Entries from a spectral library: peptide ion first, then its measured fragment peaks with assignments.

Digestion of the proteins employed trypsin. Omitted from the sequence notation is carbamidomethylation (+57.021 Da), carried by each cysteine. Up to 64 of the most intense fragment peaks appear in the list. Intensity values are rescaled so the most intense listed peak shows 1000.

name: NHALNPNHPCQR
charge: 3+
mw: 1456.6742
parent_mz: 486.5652
masses: [110.07, 129.10, 130.09, 147.11, 157.13, 166.06, 175.12, 179.09, 185.13, 187.14, 197.16, 199.18, 207.09, 209.10, 212.10, 215.14, 224.11, 228.13, 235.08, 252.11, 280.63, 306.12, 323.14, 349.16, 380.20, 406.18, 419.20, 436.23, 442.23, 446.20, 448.55, 451.88, 454.71, 463.21, 469.54, 475.22, 478.27, 478.78, 480.89, 494.71, 503.22, 504.28, 511.73, 533.24, 543.23, 550.27, 560.26, 562.26, 568.27, 573.76, 595.28, 603.80, 633.32, 647.33, 658.35, 697.32, 732.39, 744.35, 759.40, 761.37, 811.36, 845.47, 891.38, 908.41]
heights: [845, 594, 56, 135, 79, 53, 113, 32, 78, 146, 51, 75, 55, 30, 78, 82, 96, 54, 381, 500, 226, 80, 153, 142, 33, 33, 30, 97, 56, 106, 131, 30, 309, 78, 67, 149, 83, 133, 130, 32, 70, 57, 85, 76, 50, 154, 1000, 57, 75, 61, 108, 225, 105, 60, 87, 187, 352, 122, 138, 118, 30, 262, 51, 160]
ann: ["imm H", null, null, null, "internal AL-CO", null, "y1", null, "internal AL", null, null, null, null, "internal HA", "internal NP", null, "a2", "internal LN", "b2-NH3", "b2", "y4(2+)", "b3-NH3", "b3", "y5(2+)", null, "y6(2+)", "b4-NH3", "b4", null, "y7-NH3(2+)", "y11(3+)", null, "y7(2+)", "y3", null, null, null, null, "p-NH3(3+)", null, "y8-NH3(2+)", null, "y8(2+)", "b5-NH3", "y4-NH3", "b5", "y4", null, "y9(2+)", null, "y10-NH3(2+)", "y10(2+)", null, "b6", null, "y5", null, "b7-NH3", null, "b7", "y6", null, "y7-NH3", "y7"]
Confidence: 99%

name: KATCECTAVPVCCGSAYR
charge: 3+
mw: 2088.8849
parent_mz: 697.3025
masses: [153.07, 169.12, 169.13, 175.12, 197.13, 199.18, 227.17, 290.08, 357.16, 371.66, 380.67, 409.22, 417.17, 426.18, 437.17, 452.68, 461.69, 496.25, 535.23, 535.65, 553.27, 559.75, 584.76, 585.26, 590.26, 659.28, 705.23, 713.30, 714.30, 750.29, 776.26, 788.41, 833.33, 851.34, 873.33, 895.37, 904.36, 906.38, 922.37, 930.44, 972.40, 993.44, 1003.43, 1021.44, 1023.43, 1052.43, 1069.45, 1168.51, 1217.55]
heights: [12, 10, 218, 43, 101, 14, 14, 16, 74, 100, 58, 11, 18, 30, 68, 50, 18, 29, 518, 14, 117, 10, 17, 18, 18, 17, 11, 159, 41, 16, 12, 13, 71, 102, 498, 15, 44, 12, 417, 11, 130, 37, 38, 401, 63, 15, 1000, 12, 12]
ann: [null, null, "internal VP-CO", "y1", "internal VP", null, null, "internal CE", "y6(2+)", null, null, "y3", "b7-H2O(2+)", "b7(2+)", "y7(2+)", "b8-H2O(2+)", "b8(2+)", "y4", "y9(2+)", null, "y5", "b10(2+)", "y10(2+)", "y10(2+) isotope", "b5", null, null, "y6", null, "b6", null, null, "b7-H2O", "b7", "y7", null, "b8-H2O", null, "b8", null, "y8", null, "b9-H2O", "b9", null, "y9-NH3", "y9", "y10", "b11"]
Confidence: 99%

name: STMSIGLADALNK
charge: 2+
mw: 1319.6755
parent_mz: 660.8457
masses: [101.07, 102.06, 104.05, 110.07, 120.08, 129.10, 130.07, 130.09, 136.08, 143.08, 143.12, 147.11, 157.13, 159.09, 169.10, 169.13, 171.11, 173.13, 175.12, 183.15, 185.13, 185.16, 187.11, 187.14, 189.09, 197.13, 199.18, 200.14, 201.12, 211.14, 213.16, 215.14, 226.12, 227.18, 228.13, 229.12, 240.13, 244.17, 249.16, 258.15, 261.16, 265.12, 275.10, 282.18, 302.12, 350.13, 358.21, 374.24, 389.15, 438.20, 462.76, 511.29, 551.28, 560.31, 631.34, 664.36, 729.37, 801.45, 819.88, 869.51, 870.51, 924.52, 1001.56, 1021.57]
heights: [76, 101, 156, 110, 344, 532, 48, 97, 392, 64, 68, 226, 74, 64, 48, 85, 52, 125, 141, 60, 62, 103, 68, 50, 92, 85, 100, 54, 108, 56, 49, 70, 48, 51, 61, 47, 46, 124, 59, 49, 66, 73, 56, 121, 66, 49, 157, 49, 83, 58, 118, 1000, 46, 60, 47, 122, 59, 223, 65, 89, 194, 190, 72, 252]
ann: [null, null, "imm M", null, null, "y1-H2O", null, "y1-NH3", null, null, null, "y1", null, null, null, null, null, null, null, null, null, null, null, null, "b2", null, null, null, null, null, null, null, null, null, null, null, null, null, null, null, "y2", null, null, null, "b3-H2O", null, null, "y3", "b4-H2O", null, null, null, null, "y5", "y6", null, null, "y8", null, null, null, null, "y10", null]
Confidence: 99%

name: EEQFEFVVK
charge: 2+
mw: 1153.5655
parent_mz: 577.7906
masses: [84.04, 84.08, 86.10, 101.07, 102.06, 104.05, 110.07, 120.08, 129.07, 129.10, 130.09, 136.08, 147.11, 155.08, 157.13, 173.13, 175.12, 185.13, 185.16, 195.08, 199.18, 201.12, 208.11, 213.09, 231.09, 231.12, 240.10, 241.08, 246.18, 247.14, 258.11, 259.09, 277.12, 313.70, 345.25, 351.13, 369.14, 388.15, 390.74, 424.18, 439.74, 440.24, 453.17, 492.32, 493.32, 516.21, 523.25, 535.21, 567.82, 568.33, 603.35, 621.36, 626.40, 683.42, 740.37, 752.37, 768.43, 780.47, 853.42, 879.46, 880.46, 896.49, 927.55, 928.52]
heights: [501, 232, 1000, 759, 333, 112, 218, 897, 200, 564, 349, 293, 890, 115, 115, 112, 268, 100, 100, 324, 140, 135, 236, 378, 302, 128, 134, 669, 632, 120, 174, 102, 287, 123, 254, 105, 735, 126, 328, 195, 300, 117, 117, 383, 109, 135, 133, 148, 452, 552, 116, 458, 154, 197, 109, 139, 698, 264, 209, 292, 129, 229, 156, 132]
ann: ["imm E-H2O", "imm K-NH3", null, "imm Q", "a1", null, null, "imm F", null, "y1-H2O", "y1-NH3", null, "y1", null, null, null, null, null, null, null, null, null, null, null, null, null, "internal EQ-H2O", "b2-H2O", "y2", "internal FV", "internal EQ", "b2", "internal FE", null, "y3", null, "b3-H2O", null, null, "internal FEF", "y7-H2O(2+)", "y7-NH3(2+)", null, "y4", null, "b4-H2O", "internal FEFV", null, null, null, "y5-H2O", "y5", null, null, null, null, "y6", null, null, "y7-NH3", null, "y7", null, null]
Confidence: 99%

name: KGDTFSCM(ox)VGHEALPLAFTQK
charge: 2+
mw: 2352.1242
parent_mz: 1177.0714
masses: [204.09, 257.16, 258.14, 275.17, 282.18, 301.15, 376.22, 523.29, 594.32, 636.30, 658.35, 718.80, 775.34, 786.46, 787.45, 796.33, 804.46, 880.41, 915.93, 917.55, 978.44, 988.58, 989.46, 989.96, 994.99, 1027.00, 1030.98, 1039.99, 1042.43, 1072.03, 1081.03, 1081.51, 1095.50, 1099.43, 1104.02, 1113.02, 1113.52, 1117.63, 1136.07, 1136.57, 1144.58, 1145.07, 1146.53, 1168.07, 1172.51, 1236.51, 1254.69, 1301.56, 1311.70, 1365.56, 1372.59, 1410.78, 1436.59, 1485.67, 1549.68, 1695.85, 1759.82, 1760.80, 1766.85, 1767.81, 1805.86, 1830.87, 1914.92, 1977.92]
heights: [48, 36, 61, 65, 36, 37, 216, 198, 181, 35, 34, 44, 82, 43, 41, 35, 665, 43, 74, 95, 46, 98, 48, 68, 36, 82, 49, 39, 66, 56, 56, 61, 43, 39, 61, 52, 83, 87, 93, 142, 37, 1000, 143, 165, 44, 56, 61, 51, 148, 54, 50, 40, 72, 217, 349, 38, 41, 49, 60, 41, 36, 68, 40, 48]
ann: [null, "y2-H2O", "y2-NH3", "y2", "internal ALP", "b3", "y3", "y4", "y5", "b6", "internal PLAFTQ", "b13(2+)", "b14(2+)", "y7-H2O", null, "b7", "y7", "b16(2+)", "b17(2+)", "y8", "b9-CH4SO", "y9", "b18(2+)", "b18(2+) isotope", "y18-CH4SO(2+)", "y18(2+)", "b19-H2O(2+)", "b19(2+)", "b9", null, null, null, "b20-NH3(2+)", null, "b20(2+)", "y20(2+)", "y20(2+) isotope", "y10", null, null, null, "p-CH4SO(2+)", null, "p-H2O(2+)", "b11-CH4SO", "b11", "y11", "b12-CH4SO", "y12", "b12", "b13-CH4SO", "y13", "b13", "b14-CH4SO", "b14", null, "b16", null, "b17-CH4SO", null, null, "b17", null, "b18"]
Confidence: 99%